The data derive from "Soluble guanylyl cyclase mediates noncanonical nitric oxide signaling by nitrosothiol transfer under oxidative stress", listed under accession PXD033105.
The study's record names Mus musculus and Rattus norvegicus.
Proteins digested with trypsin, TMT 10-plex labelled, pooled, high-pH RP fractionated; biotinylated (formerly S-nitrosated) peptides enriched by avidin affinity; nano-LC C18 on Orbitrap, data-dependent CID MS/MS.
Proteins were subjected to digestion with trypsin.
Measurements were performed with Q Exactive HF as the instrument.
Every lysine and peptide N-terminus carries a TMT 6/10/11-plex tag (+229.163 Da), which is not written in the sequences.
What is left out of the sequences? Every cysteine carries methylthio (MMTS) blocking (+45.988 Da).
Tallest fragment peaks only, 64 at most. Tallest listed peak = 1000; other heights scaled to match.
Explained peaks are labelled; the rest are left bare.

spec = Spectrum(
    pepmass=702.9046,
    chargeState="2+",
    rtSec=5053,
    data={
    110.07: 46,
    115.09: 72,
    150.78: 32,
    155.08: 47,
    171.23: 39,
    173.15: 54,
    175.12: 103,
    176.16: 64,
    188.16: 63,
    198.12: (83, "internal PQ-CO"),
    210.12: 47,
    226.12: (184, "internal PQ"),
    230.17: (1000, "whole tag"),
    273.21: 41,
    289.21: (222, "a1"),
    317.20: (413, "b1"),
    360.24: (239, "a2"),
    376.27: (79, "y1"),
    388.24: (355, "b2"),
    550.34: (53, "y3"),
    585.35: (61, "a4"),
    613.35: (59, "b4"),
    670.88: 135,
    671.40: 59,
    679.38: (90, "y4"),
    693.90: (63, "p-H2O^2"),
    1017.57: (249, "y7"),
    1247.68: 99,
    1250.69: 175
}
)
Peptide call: SAPQIESSK
Reliability: 99%
Mods: only the fixed ones
Chemical formula: C55[13C]8H107N13[15N]2O20
Matched intensity: 75%
Cleavages seen: 6 of 8
Protein: WAS/WASL-interacting protein family member 3 (Wipf3, Q9Z0G8)
Residues: 69-77
Precursor neutral mass: 1403.795 Da
Stretches of unproven order: P3-Q4